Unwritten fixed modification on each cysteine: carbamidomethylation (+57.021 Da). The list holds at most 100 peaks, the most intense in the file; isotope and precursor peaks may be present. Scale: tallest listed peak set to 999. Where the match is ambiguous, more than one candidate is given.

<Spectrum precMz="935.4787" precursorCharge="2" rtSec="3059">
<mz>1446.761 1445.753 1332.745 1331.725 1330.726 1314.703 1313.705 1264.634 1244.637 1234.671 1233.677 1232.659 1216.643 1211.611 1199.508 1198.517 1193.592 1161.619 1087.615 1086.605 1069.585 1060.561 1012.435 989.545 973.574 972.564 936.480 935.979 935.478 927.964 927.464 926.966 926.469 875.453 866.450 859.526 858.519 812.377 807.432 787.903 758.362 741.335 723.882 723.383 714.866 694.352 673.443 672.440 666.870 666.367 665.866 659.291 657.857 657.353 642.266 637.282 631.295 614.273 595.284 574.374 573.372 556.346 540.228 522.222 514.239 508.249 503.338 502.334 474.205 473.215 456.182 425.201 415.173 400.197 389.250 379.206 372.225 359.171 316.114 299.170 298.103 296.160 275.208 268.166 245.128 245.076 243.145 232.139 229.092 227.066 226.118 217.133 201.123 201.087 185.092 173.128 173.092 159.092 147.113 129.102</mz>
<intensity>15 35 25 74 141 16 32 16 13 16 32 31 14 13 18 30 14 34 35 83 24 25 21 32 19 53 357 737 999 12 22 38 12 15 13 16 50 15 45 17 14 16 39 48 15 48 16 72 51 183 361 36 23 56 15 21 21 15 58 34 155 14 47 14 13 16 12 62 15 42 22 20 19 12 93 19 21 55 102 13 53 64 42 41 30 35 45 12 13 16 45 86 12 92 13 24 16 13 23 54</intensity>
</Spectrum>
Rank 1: [-17.0265]-QLAEDPFNNWVALNKK
Chance of being right: 0.99
Calculated monoisotopic mass: 1868.9421 Da; Explained intensity: 89%; Bonds covered: 13 of 15; Order not fixed by the main ion series: Q1-A3
Peaks accounted for: 935.478 p(2+); 935.979 p(2+)+i; 665.866 y11(2+); 936.480 p(2+)+2i; 666.367 y11(2+)+i; 573.372 y5; 1330.726 y11; 316.114 AED internal; 389.250 y3; 201.087 AE internal; 217.133 PF-CO internal; 1086.605 y9; 1331.725 y11+i; 672.440 y6; 296.160 b3; 502.334 y4; 657.353 y11-NH3(2+); 359.171 PFN internal; 129.102 y1-H2O; 972.564 y8; 298.103 AED-H2O internal; 666.870 y11(2+)+2i; 858.519 y7; 723.383 y12(2+); 540.228 b5; 243.145 NK internal; 275.208 y2; 473.215 PFNN internal; 268.166 a3; 723.882 y12(2+)+i; 926.966 p-NH3(2+); 659.291 PFNNW internal; 245.076 ED internal; 1445.753 y12; 1087.615 y9+i; 574.374 y5+i; 1233.677 y10; 1313.705 y11-NH3; 245.128 PF internal; 1198.517 b10; 1069.585 y9-NH3; 147.113 y1; 657.857 y11-NH3(2+)+i; 927.464 p-NH3(2+)+i; 1012.435 b9; 637.282 b6; 372.225 y3-NH3; 425.201 b4; 973.574 y8+i; 415.173 NNW internal; 787.903 y13(2+); 1314.703 y11-NH3+i; 673.443 y6+i; 1234.671 y10+i; 227.066 ED-H2O internal; 173.092 AE-CO internal; 859.526 y7+i; 1446.761 y12+i; 714.866 y12-NH3(2+); 556.346 y5-NH3; 1216.643 y10-NH3; 522.222 b5-H2O; 758.362 PFNNWV internal; 229.092 NN internal; 299.170 ALN internal; 514.239 NNWV internal; 159.092 imm W; 927.964 p-NH3(2+)+2i; 926.469 p-H2O(2+); 400.197 NWV internal; 503.338 y4+i

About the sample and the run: The sample: method: data-dependent acquisition. Protease: trypsin. Fragmentation was done with HCD.